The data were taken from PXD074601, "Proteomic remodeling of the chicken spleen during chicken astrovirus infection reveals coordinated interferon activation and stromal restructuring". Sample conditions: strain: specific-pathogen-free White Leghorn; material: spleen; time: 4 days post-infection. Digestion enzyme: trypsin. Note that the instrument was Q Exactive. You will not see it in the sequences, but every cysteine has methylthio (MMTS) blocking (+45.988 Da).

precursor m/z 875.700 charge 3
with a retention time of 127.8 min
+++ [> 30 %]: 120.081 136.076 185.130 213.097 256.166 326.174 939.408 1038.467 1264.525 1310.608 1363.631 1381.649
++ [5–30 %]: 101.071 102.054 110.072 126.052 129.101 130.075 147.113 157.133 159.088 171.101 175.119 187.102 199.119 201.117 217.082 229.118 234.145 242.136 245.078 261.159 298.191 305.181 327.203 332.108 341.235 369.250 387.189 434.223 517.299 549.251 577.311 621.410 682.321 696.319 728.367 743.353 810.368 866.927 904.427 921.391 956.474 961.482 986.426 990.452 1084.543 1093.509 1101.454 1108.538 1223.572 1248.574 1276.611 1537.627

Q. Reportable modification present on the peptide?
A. Negative.

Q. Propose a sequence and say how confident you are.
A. SEDIDEEDDDVPDLVENFDEASK (99%)

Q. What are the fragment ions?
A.
y1: 147.113
y2: 234.145
y3: 305.181
y4: 434.223
y5: 549.251
y6: 696.319
y7: 810.368
y8: 939.408
y9: 1038.467
y12: 1363.631
y12^2: 682.321
b2: 217.082
b3: 332.108
y1-18: 129.101
y8-18: 921.391
y11-18: 1248.574
immonium E: 102.054
immonium F: 120.081
Likely co-fragmented peptide: RAEVSNAIDQYVTGTIGEDEDLVK (3+), giving b7 728.367, y8 904.427, b9 956.474, b10 1084.543